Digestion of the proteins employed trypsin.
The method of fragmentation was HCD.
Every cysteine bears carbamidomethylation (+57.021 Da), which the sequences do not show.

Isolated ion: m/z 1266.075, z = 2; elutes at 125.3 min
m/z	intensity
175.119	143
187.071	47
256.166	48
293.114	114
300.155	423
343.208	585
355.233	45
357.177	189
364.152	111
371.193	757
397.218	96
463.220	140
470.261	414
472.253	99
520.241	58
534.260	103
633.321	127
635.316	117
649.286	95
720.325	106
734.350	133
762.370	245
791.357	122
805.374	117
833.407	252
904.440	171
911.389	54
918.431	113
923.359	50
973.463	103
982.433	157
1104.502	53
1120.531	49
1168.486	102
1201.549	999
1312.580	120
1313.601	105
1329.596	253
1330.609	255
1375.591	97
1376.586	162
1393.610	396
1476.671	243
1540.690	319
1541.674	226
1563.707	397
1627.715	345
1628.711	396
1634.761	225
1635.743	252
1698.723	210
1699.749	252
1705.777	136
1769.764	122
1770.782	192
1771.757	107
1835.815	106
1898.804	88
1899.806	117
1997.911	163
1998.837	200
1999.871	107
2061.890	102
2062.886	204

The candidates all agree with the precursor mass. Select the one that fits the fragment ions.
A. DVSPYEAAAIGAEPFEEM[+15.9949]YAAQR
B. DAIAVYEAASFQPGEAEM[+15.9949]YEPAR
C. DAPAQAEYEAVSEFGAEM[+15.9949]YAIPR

Choice B, DAIAVYEAASFQPGEAEM[+15.9949]YEPAR. b and y ions matched in the spectrum: 2 for A, 22 for B and 2 for C.

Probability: 0.99
Fragment matches:
- 175.119: y1
- 187.071: b2
- 256.166: AIA internal
- 293.114: YE internal
- 300.155: b3
- 343.208: y3
- 355.233: AIAV internal
- 364.152: YEA internal
- 371.193: b4
- 463.220: AVYE internal
- 470.261: b5
- 472.253: y4
- 633.321: b6
- 635.316: y5
- 762.370: b7
- 833.407: b8
- 904.440: b9
- 911.389: y7
- 918.431: y8-64
- 973.463: b10-18
- 982.433: y8
- 1104.502: y10-64
- 1120.531: b11-18
- 1168.486: y10
- 1201.549: y11-64
- 1375.591: y12-18
- 1376.586: y12-17
- 1393.610: y12
- 1476.671: y13-64
- 1540.690: y13
- 1563.707: y14-64
- 1627.715: y14
- 1628.711: y14+i
- 1698.723: y15
- 1705.777: y16-64
- 1769.764: y16
- 1770.782: y16+i
- 1898.804: y17
- 1899.806: y17+i
- 2061.890: y18
- 2062.886: y18+i